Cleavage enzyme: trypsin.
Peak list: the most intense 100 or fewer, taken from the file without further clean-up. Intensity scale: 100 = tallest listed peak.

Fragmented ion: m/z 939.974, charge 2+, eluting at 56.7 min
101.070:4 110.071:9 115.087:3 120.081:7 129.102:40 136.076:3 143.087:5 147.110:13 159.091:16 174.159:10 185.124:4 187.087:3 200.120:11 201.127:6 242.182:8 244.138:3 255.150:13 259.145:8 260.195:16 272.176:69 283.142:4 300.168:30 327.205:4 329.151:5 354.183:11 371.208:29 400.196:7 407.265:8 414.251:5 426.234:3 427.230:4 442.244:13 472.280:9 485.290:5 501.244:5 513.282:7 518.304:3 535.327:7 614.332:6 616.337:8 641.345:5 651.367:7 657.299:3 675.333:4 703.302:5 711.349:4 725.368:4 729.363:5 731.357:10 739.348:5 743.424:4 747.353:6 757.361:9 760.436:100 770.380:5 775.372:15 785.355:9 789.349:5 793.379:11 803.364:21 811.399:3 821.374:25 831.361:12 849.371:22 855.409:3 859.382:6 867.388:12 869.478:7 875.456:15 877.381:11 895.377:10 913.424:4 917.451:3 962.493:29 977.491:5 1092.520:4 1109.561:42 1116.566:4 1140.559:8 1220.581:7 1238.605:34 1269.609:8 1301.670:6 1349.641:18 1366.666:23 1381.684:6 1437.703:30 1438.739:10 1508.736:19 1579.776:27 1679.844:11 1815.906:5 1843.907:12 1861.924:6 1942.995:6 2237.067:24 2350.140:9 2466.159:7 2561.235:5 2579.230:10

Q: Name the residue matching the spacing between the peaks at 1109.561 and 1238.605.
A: Observed 129.044, residue mass 129.043, matched to glutamate (E).

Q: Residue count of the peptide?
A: The peptide is 16 residues long.

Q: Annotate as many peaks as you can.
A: 260.195 y2+, 407.265 y3+, 535.327 y4+, 760.436 y6+, 875.456 y7+, 962.493 y8+, 1109.561 y9+, 1238.605 y10+, 1366.666 y11+, 1437.703 y12+, 1508.736 y13+, 1579.776 y14+, 300.168 b2+, 371.208 b3+, 442.244 b4+, 513.282 b5+, 641.345 b6+, 770.380 b7+, 917.451 b8+, 129.102 y1-H2O+, 1349.641 y11-NH3+, 272.176 a2+, 414.251 a4+, 485.290 a5+, 327.205 internal-IAAA, 501.244 internal-PQQF, 614.332 internal-PQQFL, 101.070 immonium Q, 120.081 immonium F, 159.091 immonium W

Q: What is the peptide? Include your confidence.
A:
#1 WIAAAQEFSDPQQFLK 99%

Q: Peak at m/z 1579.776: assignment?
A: The peak at m/z 1579.776 is assigned to y14+, which represents the last 14 residues (AAAQEFSDPQQFLK), charge 1+.